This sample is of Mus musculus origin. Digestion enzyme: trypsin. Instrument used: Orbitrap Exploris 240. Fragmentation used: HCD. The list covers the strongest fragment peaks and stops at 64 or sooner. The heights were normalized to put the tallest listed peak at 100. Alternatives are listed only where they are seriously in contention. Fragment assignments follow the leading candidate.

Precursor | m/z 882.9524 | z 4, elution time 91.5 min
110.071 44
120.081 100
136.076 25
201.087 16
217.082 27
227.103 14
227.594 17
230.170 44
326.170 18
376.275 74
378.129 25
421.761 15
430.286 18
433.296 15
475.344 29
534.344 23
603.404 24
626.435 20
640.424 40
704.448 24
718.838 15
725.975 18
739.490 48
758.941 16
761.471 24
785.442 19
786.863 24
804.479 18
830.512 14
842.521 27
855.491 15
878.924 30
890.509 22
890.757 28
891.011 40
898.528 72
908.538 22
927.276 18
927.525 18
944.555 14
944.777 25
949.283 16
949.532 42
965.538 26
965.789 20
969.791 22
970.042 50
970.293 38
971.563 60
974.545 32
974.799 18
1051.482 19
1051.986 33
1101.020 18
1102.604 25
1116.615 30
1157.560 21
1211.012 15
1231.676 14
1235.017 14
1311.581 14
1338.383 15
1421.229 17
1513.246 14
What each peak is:
m/z 786.863: y12^2+
m/z 878.924: y14^2+ +AL
m/z 1051.482: y17^2+ +TED
m/z 1101.020: y18^2+ +V
m/z 1157.560: y19^2+ +L
m/z 842.521: b6
m/z 971.563: b7 +E
m/z 1102.604: b8 +M
m/z 110.071: imm H
m/z 136.076: imm Y
m/z 230.170: tag ion
m/z 1051.986: y17^2+ isotope
Candidate: [+229.1629]-LGISLEEMLLVTEDALHPEPYSREEIC[+57.0215]R, probability 0.90
Elemental formula: C151[13C]4H251N38[15N]O50S2; Mass error: -1.1 ppm; Bond coverage: 8 of 27; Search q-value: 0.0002; Species: Mus musculus; Observed mass: 3527.780 Da